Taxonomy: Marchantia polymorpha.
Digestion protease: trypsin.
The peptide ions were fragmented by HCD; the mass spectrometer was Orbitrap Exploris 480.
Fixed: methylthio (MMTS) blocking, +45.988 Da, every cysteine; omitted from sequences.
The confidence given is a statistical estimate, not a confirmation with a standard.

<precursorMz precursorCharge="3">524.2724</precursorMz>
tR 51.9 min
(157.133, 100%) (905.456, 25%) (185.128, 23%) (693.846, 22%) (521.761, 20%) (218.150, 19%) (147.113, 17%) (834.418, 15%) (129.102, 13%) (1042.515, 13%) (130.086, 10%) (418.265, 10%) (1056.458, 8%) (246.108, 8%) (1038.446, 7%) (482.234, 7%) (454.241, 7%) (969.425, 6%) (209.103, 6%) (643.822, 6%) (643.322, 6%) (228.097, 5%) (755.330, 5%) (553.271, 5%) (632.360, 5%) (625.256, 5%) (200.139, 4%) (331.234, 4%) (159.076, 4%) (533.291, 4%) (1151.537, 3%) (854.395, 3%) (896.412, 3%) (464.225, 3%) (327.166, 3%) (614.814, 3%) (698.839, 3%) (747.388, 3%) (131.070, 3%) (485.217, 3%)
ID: AITGSVHASDVDSLAK [99%]
Modified residues: none
Formula: C66H111N19O25
Theoretical neutral mass: 1569.7999 Da
Fragment ions: {"y1-H2O": 129.102, "y1-NH3": 130.086, "y1": 147.113, "a2": 157.133, "internal TG": 159.076, "b2": 185.128, "y2-H2O": 200.139, "internal HA": 209.103, "y2": 218.150, "internal TGS-H2O": 228.097, "internal TGS": 246.108, "y3": 331.234, "y4": 418.265, "y10++": 521.761, "y5": 533.291, "y12++": 614.814, "y6": 632.360, "y13++": 643.322, "y13++ 13C": 643.822, "y14++": 693.846, "y7": 747.388, "y8": 834.418, "y9": 905.456, "y10": 1042.515}